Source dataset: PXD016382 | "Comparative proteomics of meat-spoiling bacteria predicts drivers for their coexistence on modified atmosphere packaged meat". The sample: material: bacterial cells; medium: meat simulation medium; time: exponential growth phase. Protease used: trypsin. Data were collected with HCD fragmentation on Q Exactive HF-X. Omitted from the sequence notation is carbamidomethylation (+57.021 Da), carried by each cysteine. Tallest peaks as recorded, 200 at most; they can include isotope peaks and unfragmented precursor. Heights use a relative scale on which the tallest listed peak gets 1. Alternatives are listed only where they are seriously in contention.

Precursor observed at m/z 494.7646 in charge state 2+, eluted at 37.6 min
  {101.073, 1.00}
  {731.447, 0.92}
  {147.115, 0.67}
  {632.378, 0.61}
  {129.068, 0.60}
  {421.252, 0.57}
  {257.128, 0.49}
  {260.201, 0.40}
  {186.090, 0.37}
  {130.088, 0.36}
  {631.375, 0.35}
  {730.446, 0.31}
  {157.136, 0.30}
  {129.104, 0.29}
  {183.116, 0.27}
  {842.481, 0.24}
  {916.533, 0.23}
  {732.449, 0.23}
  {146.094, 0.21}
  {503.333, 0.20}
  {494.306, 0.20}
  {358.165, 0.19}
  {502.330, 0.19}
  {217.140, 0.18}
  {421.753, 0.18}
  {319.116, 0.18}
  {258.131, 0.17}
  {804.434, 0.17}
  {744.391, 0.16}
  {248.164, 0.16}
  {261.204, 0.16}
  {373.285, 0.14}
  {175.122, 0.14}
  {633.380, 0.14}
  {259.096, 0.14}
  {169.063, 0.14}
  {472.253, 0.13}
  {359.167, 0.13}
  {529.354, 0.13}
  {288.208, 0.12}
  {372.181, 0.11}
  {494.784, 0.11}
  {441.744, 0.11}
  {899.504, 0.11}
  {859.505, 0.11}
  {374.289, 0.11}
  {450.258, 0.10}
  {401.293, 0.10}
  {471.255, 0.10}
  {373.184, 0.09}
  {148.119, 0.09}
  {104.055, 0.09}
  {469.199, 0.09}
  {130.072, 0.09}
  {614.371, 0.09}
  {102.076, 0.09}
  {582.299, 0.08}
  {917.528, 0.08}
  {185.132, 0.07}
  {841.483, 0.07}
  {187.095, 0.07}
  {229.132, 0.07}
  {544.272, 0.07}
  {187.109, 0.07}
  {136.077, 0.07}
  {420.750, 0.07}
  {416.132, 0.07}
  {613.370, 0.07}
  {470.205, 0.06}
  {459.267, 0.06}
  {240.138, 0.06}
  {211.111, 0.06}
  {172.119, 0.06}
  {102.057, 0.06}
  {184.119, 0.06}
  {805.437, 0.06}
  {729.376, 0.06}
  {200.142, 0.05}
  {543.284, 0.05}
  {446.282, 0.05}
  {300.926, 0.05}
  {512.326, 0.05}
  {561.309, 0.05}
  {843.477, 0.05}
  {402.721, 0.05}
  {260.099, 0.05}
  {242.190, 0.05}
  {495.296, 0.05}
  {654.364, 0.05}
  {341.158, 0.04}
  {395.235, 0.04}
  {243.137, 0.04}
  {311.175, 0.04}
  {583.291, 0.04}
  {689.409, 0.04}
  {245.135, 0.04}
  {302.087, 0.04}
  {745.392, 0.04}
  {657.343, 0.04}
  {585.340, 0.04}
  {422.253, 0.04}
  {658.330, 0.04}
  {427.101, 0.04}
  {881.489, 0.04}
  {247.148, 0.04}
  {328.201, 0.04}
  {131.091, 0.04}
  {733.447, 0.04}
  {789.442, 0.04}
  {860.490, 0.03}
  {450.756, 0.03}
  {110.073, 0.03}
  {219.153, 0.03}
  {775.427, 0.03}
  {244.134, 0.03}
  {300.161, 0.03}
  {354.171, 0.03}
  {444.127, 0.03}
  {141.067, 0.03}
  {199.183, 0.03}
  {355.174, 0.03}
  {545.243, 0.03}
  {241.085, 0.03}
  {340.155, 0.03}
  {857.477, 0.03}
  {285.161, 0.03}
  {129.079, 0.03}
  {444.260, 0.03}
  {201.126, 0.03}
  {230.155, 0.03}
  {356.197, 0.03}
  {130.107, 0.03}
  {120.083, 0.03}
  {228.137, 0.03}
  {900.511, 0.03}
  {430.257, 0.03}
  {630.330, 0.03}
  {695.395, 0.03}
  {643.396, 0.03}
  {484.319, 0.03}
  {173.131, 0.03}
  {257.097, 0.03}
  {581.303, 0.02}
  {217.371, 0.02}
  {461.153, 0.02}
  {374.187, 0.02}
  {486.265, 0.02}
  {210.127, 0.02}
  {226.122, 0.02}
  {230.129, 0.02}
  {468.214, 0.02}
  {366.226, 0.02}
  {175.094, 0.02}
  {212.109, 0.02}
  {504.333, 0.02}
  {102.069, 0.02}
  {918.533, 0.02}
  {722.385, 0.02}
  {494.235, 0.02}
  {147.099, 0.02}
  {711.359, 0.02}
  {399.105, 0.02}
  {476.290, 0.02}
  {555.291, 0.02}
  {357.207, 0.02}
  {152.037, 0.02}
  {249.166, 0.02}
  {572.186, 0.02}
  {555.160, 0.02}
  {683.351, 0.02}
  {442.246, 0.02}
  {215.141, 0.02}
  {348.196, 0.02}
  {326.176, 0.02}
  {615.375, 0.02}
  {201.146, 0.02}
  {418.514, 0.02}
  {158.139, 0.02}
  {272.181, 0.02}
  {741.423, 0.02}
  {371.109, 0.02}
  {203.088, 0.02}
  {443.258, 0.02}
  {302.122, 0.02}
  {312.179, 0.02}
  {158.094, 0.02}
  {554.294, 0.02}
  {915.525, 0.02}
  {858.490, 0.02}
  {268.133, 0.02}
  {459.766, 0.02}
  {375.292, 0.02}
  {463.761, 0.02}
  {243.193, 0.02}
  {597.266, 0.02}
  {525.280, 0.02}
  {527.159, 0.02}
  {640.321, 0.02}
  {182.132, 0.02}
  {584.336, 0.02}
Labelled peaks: [(175.122, "y_1"), (544.272, "y_4"), (744.391, "y_6"), (857.477, "y_7"), (245.135, "b_2"), (158.094, "y_1-NH3"), (217.140, "a_2"), (104.055, "Imm-M"), (110.073, "Imm-H"), (745.392, "y_6 13C")]
Call: MLSITHMR
Conf.: 0.75
Could also be: none
Observed mass: 987.515 Da
Likely interfering peptide: AGQVEEIIK/2 at m/z 493.79, with b_2 129.068, y_1 147.115, b_3 257.128, y_2 260.201, b_4 356.197, y_3 373.285, y_4 502.330, y_5 631.375, y_6 730.446, y_8 915.525